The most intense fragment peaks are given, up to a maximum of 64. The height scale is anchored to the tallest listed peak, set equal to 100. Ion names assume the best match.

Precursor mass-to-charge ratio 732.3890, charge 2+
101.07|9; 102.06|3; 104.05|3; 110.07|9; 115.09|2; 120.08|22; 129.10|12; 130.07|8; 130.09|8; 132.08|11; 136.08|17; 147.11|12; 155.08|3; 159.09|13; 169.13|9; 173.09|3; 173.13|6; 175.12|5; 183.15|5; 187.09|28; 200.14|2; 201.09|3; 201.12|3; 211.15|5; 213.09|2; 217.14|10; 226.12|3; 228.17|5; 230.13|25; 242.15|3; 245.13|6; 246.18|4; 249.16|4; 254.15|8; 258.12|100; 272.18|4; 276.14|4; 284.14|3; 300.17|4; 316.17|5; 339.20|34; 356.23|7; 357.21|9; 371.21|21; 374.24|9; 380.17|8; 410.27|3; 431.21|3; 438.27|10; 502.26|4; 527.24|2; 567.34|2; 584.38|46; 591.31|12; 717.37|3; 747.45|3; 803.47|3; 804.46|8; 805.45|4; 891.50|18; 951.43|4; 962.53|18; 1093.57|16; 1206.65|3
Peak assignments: 147.11 [y1]; 246.18 [y2]; 374.24 [y3]; 584.38 [y5]; 747.45 [y6]; 804.46 [y7]; 891.50 [y8]; 962.53 [y9]; 1093.57 [y10]; 1206.65 [y11]; 258.12 [b2]; 371.21 [b3]; 502.26 [b4]; 129.10 [y1-H2O]; 130.09 [y1-NH3]; 228.17 [y2-H2O]; 356.23 [y3-H2O]; 357.21 [y3-NH3]; 567.34 [y5-NH3]; 230.13 [a2]; 183.15 [int. PL-CO]; 211.15 [int. PL]; 242.15 [int. LQ]; 272.18 [int. WL-CO]; 300.17 [int. WL]; 316.17 [int. LMA]; 339.20 [int. PLQ]; 431.21 [int. WLM]; 438.27 [int. PLQV]; 101.07 [imm. Q]; 104.05 [imm. M]; 136.08 [imm. Y]; 159.09 [imm. W]
Peptide: AWLMASGYPLQVK
Estimated confidence: very high, 99%
Precursor mass error: -0.6 ppm; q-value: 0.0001; Organism: Rattus norvegicus

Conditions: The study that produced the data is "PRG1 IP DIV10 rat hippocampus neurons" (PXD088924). This one is from Rattus norvegicus. The sample: material: primary hippocampal neurons, immunoprecipitate; time: 10 days in vitro. Proteolytic enzyme: trypsin. Instrument for these spectra: Q Exactive HF-X. Peaks come from MaxQuant's processed lists, in which most multiply charged fragments are given as 1+.